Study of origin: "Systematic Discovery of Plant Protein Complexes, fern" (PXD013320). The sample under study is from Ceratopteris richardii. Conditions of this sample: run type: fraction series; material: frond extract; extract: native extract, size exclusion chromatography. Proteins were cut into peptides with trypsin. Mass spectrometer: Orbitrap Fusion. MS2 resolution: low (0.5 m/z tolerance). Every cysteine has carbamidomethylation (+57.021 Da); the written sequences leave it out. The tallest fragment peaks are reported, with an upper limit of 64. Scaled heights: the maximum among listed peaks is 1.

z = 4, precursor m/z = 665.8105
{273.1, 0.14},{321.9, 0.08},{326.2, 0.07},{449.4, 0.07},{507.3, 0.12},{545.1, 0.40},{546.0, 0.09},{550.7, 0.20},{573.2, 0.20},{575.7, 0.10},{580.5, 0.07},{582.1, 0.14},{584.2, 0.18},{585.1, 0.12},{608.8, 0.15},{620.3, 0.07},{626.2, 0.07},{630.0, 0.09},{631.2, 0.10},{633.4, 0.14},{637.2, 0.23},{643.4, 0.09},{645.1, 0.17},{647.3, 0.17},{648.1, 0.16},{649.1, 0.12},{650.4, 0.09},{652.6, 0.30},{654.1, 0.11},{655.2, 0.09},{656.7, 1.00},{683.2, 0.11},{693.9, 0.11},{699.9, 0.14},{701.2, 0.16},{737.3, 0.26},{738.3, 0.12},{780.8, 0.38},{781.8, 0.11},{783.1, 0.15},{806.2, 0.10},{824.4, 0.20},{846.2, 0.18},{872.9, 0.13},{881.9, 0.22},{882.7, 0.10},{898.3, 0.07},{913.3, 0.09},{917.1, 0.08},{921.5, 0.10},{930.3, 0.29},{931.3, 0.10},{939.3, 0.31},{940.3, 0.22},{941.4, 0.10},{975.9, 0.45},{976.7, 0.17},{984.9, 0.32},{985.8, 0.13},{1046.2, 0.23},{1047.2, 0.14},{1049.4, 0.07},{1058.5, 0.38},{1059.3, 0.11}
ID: KLEDSPLDDSSSLLHEDSFPEGKD [very high, 99%]
Modifications: none | Elemental formula: C113H174N28O46 | Precursor error: -0.3 ppm | Share of listed intensity explained: 35% | Bonds covered: 10 of 23 | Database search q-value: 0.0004 | Species: Ceratopteris richardii | Precursor neutral mass: 2659.213 Da | Order not shown by the fragments: K1-S5, P6-L7, H15-S18, P20-D24
Annotated peaks:
y5++ 273.1
b9++ 507.3
y5+ 545.1
y5+ isotope 546.0
b5+ 573.2
y10++ 580.5
y12++ 693.9
y13++ 737.3
y14++ 780.8
y15++ 824.4
y16++ 881.9
b8+ 898.3
y17++ 939.3
b18-H2O++ 975.9
b18++ 984.9
b19-H2O++ 1049.4
b19++ 1058.5